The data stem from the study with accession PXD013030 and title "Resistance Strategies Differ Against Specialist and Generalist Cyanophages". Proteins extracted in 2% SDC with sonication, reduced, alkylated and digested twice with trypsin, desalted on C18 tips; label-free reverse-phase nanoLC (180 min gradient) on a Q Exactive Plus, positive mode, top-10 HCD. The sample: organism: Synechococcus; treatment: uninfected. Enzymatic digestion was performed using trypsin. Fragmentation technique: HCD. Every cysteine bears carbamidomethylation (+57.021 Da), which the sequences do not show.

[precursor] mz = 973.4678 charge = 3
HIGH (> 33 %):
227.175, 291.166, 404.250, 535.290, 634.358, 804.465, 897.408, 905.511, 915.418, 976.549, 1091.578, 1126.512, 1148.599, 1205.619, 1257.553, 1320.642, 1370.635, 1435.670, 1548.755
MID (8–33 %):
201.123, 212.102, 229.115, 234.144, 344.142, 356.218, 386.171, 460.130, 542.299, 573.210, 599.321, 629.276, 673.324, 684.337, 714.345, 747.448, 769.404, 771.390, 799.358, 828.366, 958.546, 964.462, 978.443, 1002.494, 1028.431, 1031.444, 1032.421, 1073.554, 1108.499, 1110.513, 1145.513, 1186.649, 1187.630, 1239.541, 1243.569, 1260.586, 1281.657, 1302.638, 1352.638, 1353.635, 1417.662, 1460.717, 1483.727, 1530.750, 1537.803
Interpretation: ILEWGDGGSPNMILDDGGDATGLVMLGSK
P(correct): 99%
Elemental formula: C125H200N32O44S2
Error: -0.7 ppm
Bonds covered: 23 of 28
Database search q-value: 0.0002
Measured neutral mass: 2917.382 Da
Peak assignments: internal PN = 212.102, b(2) = 227.175, y(2) = 234.144, y(3) = 291.166, b(3) = 356.218, y(4) = 404.250, y(5) = 535.290, b(4) = 542.299, b(5) = 599.321, y(6) = 634.358, internal PNMILD = 684.337, b(6) = 714.345, y(7) = 747.448, y(8) = 804.465, b(9)-H2O = 897.408, y(9) = 905.511, b(9) = 915.418, y(10)-H2O = 958.546, y(10) = 976.549, y(20)^2 = 1002.494, y(11)-H2O = 1073.554, y(11) = 1091.578, b(11)-H2O = 1108.499, b(11) = 1126.512, y(12) = 1148.599, y(13) = 1205.619, b(12)-H2O = 1239.541, b(12) = 1257.553, y(14)-H2O = 1302.638, y(14) = 1320.642, b(13)-H2O = 1352.638, b(13)-H2O isotope = 1353.635, b(13) = 1370.635, y(15)-H2O = 1417.662, y(15) = 1435.670, b(14) = 1483.727, y(16)-H2O = 1530.750, y(16) = 1548.755